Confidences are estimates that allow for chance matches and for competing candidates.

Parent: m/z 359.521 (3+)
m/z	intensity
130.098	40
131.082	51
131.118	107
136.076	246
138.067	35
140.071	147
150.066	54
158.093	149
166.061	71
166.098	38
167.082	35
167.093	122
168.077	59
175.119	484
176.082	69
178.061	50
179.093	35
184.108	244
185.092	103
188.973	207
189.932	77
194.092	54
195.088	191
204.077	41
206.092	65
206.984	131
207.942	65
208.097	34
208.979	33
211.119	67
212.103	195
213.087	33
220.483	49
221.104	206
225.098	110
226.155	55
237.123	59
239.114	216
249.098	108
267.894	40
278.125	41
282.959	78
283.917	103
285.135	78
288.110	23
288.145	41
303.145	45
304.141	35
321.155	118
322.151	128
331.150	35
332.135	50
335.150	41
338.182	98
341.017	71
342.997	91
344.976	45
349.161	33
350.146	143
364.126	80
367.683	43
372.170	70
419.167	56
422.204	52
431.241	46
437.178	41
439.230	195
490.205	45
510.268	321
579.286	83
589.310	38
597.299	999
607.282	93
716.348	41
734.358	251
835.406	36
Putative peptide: IQTHSATYR
Match confidence: 99%
Modifications: none
Theoretical neutral mass: 1075.5411 Da
Bonds covered: 7 of 8
From protein: Coagulation factor XIII B chain (F13B, A0A9L0S2P1)
Precursor neutral mass: 1075.541 Da
Order taken from the database: I1-Q2
Marked peaks: {"175.12": "y1", "338.18": "y2", "439.23": "y3", "510.27": "y4", "597.30": "y5", "734.36": "y6", "367.68": "y6(2+)", "835.41": "y7", "158.09": "y1-NH3", "321.16": "y2-NH3", "422.20": "y3-NH3", "579.29": "y5-H2O", "716.35": "y6-H2O", "136.08": "imm Y"}

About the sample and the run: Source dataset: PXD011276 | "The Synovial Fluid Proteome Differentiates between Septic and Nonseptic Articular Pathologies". Species of origin: Equus caballus. Conditions of this sample: material: synovial fluid; health: osteoarthritis; extract: ProteoMiner low-abundance protein enrichment, on-bead tryptic digest. The protease used was trypsin. The mass spectrometer was Q Exactive.